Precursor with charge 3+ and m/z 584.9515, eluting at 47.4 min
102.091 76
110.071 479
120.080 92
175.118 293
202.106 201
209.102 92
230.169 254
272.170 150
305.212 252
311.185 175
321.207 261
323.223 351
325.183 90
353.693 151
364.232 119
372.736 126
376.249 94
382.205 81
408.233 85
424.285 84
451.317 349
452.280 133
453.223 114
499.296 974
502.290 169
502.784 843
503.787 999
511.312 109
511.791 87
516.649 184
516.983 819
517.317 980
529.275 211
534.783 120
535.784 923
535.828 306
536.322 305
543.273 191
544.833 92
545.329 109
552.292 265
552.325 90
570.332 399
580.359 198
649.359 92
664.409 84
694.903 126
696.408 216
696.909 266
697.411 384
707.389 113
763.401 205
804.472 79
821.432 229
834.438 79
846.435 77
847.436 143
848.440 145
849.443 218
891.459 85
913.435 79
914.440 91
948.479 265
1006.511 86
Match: (tmtpro)-AGS(ph)FGGAGGHAPGVAR (confidence 99%)
Elemental formula: C66[13C]7H115N22[15N]2O24P | Monoisotopic mass: 1751.8429 Da | Backbone bonds with an ion: 7 of 15 | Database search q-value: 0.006 | Measured neutral mass: 1751.833 Da | Cleavage: one end was not made by the enzyme | Order not fixed by the main ion series: G2-F4, G5-A7, P12-A15
Peaks accounted for:
ion	m/z
Imm-H	110.071
Imm-F	120.080
y1	175.118
cleaved tag	305.212
internal APGV	325.183
b1	376.249
y5	499.296
b3-H3PO4	502.290
b10-H3PO4^2	543.273
precursor-H3PO4^3	552.292
y6	570.332
b4-H3PO4	649.359
y7	707.389
b6-H3PO4	763.401
y9	821.432
b7-H3PO4	834.438
b8-H3PO4	891.459
b9-H3PO4	948.479
y12	1006.511

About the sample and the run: Experimental condition: fraction: 7. The digest was prepared with trypsin. Fragmentation = HCD.